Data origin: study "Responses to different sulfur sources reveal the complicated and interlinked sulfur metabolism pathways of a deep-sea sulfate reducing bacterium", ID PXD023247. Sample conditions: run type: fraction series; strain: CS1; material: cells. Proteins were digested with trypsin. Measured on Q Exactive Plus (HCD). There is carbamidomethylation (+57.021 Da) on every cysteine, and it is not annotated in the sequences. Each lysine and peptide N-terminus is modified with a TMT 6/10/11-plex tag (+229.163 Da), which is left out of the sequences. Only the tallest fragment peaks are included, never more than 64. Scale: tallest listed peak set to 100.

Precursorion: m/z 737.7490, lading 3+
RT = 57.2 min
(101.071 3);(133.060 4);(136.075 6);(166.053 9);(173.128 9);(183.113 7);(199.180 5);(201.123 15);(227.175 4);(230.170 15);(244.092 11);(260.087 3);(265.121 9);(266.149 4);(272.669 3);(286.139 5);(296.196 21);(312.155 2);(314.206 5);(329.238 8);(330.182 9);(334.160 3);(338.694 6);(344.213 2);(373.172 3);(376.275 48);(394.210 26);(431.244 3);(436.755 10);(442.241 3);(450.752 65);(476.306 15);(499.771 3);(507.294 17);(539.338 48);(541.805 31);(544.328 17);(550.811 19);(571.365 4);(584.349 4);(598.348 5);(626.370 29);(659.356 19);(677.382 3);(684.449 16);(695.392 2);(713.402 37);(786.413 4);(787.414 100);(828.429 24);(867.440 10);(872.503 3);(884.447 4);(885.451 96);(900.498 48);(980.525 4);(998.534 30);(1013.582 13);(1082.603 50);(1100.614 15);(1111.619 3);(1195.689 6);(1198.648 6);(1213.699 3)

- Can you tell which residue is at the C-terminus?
  K, lysine.

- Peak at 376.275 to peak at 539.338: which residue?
  The match is tyrosine (Y): gap 163.063, residue mass 163.063.

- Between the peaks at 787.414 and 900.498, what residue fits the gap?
  That is a gap of 113.084, so it matches leucine or isoleucine (L/I) (residue mass 113.084).

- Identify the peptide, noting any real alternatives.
  1. NSIDQILSILGDSSYK (prob. 99%)

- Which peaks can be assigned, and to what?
  376.28 y1; 539.34 y2; 626.37 y3; 713.40 y4; 828.43 y5; 885.45 y6; 998.53 y7; 499.77 y7^2; 1111.62 y8; 1198.65 y9; 344.21 b1; 431.24 b2; 544.33 b3; 659.36 b4; 787.41 b5; 900.50 b6; 1013.58 b7; 1100.61 b8; 1213.70 b9; 695.39 y4-H2O; 867.44 y6-H2O; 980.53 y7-H2O; 1082.60 b8-H2O; 1195.69 b9-H2O; 872.50 a6; 173.13 int. SI-CO; 183.11 int. SI-H2O; 199.18 int. IL-CO; 201.12 int. SI; 227.18 int. IL; 244.09 int. DQ; 260.09 int. GDS; 286.14 int. LGD; 296.20 int. ILS-H2O; 314.21 int. ILS; 373.17 int. LGDS; 101.07 imm. Q; 136.08 imm. Y; 230.17 intact tag

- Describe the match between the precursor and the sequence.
  With a calculated m/z of 737.7473, the error comes to +2.3 ppm.